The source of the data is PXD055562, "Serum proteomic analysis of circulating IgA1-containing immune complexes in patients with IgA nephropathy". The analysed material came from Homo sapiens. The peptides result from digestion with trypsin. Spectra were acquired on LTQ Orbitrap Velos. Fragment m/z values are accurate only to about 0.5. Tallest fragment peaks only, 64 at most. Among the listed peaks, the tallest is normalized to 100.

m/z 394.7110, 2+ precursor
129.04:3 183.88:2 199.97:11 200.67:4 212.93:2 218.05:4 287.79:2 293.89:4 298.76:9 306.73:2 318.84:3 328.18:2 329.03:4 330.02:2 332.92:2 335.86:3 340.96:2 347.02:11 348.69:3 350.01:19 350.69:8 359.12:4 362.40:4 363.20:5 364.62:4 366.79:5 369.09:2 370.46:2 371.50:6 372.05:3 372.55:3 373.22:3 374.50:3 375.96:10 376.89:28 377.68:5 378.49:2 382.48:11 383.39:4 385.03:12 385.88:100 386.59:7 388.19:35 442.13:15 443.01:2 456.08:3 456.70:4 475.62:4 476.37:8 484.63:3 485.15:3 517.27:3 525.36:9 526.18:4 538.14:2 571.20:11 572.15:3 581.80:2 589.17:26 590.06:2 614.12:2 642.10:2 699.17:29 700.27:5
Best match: AKLEEQA - 0.99
Modifications: none | Elemental formula: C33H57N9O13 | Theoretical neutral mass: 787.4076 Da | Mass error: -0.2 ppm | Share of listed intensity explained: 47% | Bonds covered: 4 of 6 | Organism: Homo sapiens | Observed mass: 787.407 Da
Labelled peaks:
ion	m/z
precursor-H2O^2+	385.88
b6	699.17
y5	589.17
b6^2+ or y6-H2O^2+	350.01
b4	442.13
y3	347.02
b2	199.97
b5	571.20
y2	218.05
y3-H2O	329.03
b4 isotope	443.01
y5 isotope	590.06